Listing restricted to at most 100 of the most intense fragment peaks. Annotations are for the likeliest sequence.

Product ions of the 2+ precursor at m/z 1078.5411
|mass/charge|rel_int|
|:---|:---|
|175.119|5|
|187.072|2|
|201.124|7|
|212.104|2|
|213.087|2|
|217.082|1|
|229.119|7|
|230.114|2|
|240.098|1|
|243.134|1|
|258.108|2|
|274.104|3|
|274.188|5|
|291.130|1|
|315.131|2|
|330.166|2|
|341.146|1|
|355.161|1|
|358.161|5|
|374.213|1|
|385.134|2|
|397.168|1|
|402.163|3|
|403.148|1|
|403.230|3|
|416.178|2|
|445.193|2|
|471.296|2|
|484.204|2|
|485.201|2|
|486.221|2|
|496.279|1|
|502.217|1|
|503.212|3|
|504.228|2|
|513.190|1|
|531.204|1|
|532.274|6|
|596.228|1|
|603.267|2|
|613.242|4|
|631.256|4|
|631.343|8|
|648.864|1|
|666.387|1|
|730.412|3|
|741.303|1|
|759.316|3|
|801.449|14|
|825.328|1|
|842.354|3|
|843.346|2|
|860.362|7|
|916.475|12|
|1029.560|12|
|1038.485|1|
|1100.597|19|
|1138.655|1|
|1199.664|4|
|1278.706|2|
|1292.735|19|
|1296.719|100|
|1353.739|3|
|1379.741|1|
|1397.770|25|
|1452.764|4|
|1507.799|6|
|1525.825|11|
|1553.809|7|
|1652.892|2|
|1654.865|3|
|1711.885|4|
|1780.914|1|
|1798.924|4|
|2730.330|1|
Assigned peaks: [(175.12, "y1"), (274.19, "y2"), (403.23, "y3"), (532.27, "y4"), (631.34, "y5"), (730.41, "y6"), (801.45, "y7"), (916.48, "y8"), (1029.56, "y9"), (1100.60, "y10"), (1199.66, "y11"), (1296.72, "y12"), (648.86, "y12(2+)"), (1397.77, "y13"), (1525.83, "y14"), (1654.87, "y15"), (1711.89, "y16"), (1798.92, "y17"), (229.12, "b2"), (358.16, "b3"), (445.19, "b4"), (502.22, "b5"), (631.26, "b6"), (759.32, "b7"), (860.36, "b8"), (1278.71, "y12-H2O"), (1780.91, "y17-H2O"), (484.20, "b5-H2O"), (613.24, "b6-H2O"), (741.30, "b7-H2O"), (842.35, "b8-H2O"), (843.35, "b8-NH3"), (1038.49, "b10-H2O"), (201.12, "a2"), (330.17, "a3"), (603.27, "a6"), (187.07, "int GE"), (212.10, "int QT-H2O"), (217.08, "int ES"), (230.11, "int QT"), (240.10, "int EQ-H2O"), (243.13, "int LE"), (258.11, "int EQ"), (274.10, "int ESG"), (315.13, "int GEQ"), (402.16, "int SGEQ"), (403.15, "int ESGE"), (416.18, "int GEQT"), (496.28, "int PVALD")]
Likeliest peptide: DLESGEQTPVALDAVVEEVR
Confidence: very strong, 99%
Runners-up: nothing close
Calculated mass: 2155.0645 Da | Precursor mass error: +1.5 ppm | Intensity explained: 82% | Backbone bonds with an ion: 18 of 19 | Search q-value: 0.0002 | Precursor neutral mass: 2155.068 Da

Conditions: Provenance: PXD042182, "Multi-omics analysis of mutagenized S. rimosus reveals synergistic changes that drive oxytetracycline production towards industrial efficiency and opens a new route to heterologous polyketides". Species: Streptomyces rimosus subsp. rimosus. Conditions of this sample: material: cells. The digest was prepared with trypsin. Measurements were performed with Q Exactive HF as the instrument. These are deconvoluted peaks, so an ion of higher charge, the precursor included, can appear at its 1+ m/z.